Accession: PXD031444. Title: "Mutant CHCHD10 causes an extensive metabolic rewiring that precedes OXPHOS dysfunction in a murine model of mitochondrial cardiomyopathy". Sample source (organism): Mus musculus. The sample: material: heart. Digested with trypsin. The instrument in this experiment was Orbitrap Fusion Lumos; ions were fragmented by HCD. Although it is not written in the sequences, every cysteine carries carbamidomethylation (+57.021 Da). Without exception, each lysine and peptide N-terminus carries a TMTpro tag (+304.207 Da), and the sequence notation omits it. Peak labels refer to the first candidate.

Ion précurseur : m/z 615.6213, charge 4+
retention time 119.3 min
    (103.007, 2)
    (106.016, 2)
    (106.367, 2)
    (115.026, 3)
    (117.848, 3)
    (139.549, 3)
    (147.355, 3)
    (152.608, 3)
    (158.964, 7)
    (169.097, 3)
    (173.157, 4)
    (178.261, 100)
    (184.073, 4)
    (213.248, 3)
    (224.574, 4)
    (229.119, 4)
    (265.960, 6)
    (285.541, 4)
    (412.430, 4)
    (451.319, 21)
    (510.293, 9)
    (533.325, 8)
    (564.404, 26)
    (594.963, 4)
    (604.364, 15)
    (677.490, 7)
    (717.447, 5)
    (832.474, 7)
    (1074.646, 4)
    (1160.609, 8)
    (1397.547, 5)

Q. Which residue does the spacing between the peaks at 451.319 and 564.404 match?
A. Measured gap 113.085 versus residue mass 113.084: a match to leucine or isoleucine (L/I).

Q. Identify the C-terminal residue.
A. Lysine, i.e. K.

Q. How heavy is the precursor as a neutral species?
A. 2458.456 Da, calculated as (m/z − 1.00728) × 4.

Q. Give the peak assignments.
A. y1 = 451.32, y2 = 564.40, y3 = 677.49, b2 = 533.33, b3 = 604.36, b4 = 717.45, b5 = 832.47, b8 = 1160.61, internal-PAILD = 510.29

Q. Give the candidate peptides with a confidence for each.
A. EVALDNVDPAILDLIIK
Estimated probability: 0.99

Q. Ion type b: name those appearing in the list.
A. b2, b3, b4, b5 and b8.

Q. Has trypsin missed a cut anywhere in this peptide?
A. No site was missed.

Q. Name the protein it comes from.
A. Kelch-like protein 41 (Klhl41, A2AUC9), residues 73 to 89.